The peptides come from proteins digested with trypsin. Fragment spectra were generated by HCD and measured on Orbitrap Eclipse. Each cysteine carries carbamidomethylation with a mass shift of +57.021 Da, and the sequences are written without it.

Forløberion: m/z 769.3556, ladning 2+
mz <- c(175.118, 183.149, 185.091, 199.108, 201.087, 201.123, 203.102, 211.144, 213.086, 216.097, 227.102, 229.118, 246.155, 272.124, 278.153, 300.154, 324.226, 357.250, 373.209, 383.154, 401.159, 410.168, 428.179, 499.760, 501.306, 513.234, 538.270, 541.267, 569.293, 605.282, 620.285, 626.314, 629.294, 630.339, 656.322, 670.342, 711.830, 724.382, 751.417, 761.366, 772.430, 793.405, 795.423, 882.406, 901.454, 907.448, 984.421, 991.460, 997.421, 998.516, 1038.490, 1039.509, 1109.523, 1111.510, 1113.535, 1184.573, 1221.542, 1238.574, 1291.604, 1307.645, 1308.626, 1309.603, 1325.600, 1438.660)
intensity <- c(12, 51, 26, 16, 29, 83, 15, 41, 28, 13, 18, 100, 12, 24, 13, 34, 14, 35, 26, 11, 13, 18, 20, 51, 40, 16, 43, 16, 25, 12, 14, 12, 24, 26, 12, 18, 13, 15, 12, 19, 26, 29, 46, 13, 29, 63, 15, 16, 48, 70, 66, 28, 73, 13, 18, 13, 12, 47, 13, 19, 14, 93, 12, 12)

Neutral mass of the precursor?
1536.697 Da; that is (m/z − 1.00728) times 2.

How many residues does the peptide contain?
Number of residues: 14.

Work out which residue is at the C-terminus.
K (lysine).

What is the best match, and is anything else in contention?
{"VEAEAMNYEGSPIK": 0.90}

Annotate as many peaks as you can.
229.118 b2, 1309.603 y12, 201.123 a2, 1109.523 y10, 1038.490 y9, 907.448 y8, 183.149 int(PI-CO), 1238.574 y11, 211.144 int(PI), 501.306 y5, 357.250 y3, 300.154 b3, 201.087 int(EA), 793.405 y7, 185.091 int(SP), 630.339 y6, 272.124 int(AEA), 1291.604 y12-H2O, 1438.660 y13, 1221.542 y11-NH3

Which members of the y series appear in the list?
y3, y5, y6, y7, y8, y9, y10, y11, y12 and y13.

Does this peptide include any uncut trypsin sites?
None were missed.

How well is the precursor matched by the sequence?
m/z calculated: 769.3638. Resulting error: -10.6 ppm.

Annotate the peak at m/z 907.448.
For m/z 907.448, the assignment is y8: the last 8 residues (NYEGSPIK), charge 1+.